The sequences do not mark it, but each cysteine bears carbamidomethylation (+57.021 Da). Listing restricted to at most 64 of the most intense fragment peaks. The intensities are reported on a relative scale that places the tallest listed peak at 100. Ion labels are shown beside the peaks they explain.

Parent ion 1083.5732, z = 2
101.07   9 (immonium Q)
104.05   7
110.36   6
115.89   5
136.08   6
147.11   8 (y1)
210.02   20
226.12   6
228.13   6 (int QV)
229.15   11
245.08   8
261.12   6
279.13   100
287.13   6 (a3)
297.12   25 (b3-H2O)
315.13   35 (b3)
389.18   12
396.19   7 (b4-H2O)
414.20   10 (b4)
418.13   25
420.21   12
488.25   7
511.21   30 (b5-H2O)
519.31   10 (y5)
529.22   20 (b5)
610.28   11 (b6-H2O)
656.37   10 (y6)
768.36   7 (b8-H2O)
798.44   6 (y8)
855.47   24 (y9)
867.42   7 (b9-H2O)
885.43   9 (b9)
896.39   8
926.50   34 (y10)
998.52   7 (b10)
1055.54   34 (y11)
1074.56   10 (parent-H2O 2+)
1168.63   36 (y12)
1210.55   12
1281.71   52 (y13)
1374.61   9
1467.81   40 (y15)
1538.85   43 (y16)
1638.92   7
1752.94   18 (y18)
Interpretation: EGQVDVASVLLEAGAAHSLATK (99%)
Calculated mass: 2165.1328 Da; Precursor mass error: -0.4 ppm; Explained intensity: 66%; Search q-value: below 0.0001; Protein: Ankyrin-2 (Ank2, Q8C8R3); Protein positions: 540-561; Species: Mus musculus

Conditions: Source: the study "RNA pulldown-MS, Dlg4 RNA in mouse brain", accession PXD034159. This sample is of Mus musculus origin. Experimental condition: material: brain lysate; extract: RNA pulldown eluate (biotin elution). The peptides result from digestion with trypsin. The peptides were measured on Q Exactive HF.